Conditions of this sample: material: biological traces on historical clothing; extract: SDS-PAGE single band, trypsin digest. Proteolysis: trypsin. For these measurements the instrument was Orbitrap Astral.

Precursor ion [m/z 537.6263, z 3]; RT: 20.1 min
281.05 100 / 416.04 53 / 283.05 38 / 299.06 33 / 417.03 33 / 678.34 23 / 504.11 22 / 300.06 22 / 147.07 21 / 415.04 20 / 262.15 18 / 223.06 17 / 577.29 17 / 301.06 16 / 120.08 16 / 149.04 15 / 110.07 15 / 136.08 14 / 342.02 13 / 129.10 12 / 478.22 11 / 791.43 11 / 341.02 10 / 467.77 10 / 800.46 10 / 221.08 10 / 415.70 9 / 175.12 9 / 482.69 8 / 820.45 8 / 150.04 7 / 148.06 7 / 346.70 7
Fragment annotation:
imm F	120.08
imm Y	136.08
y1	175.12
y2	262.15
b5²⁺	346.70
y4	478.22
y5	577.29
y6	678.34
y7	791.43
b6	820.45
Plausible peptides:
#1 KRPFYQLTVTDSR - 0.99
Formula: C72H115N21O21
Mass error: -0.4 ppm
Explained intensity: 21%
Backbone bonds with an ion: 7 of 12
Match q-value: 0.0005
Neutral mass: 1609.857 Da
Order not fixed by the main ion series: K1-Y5, T10-D11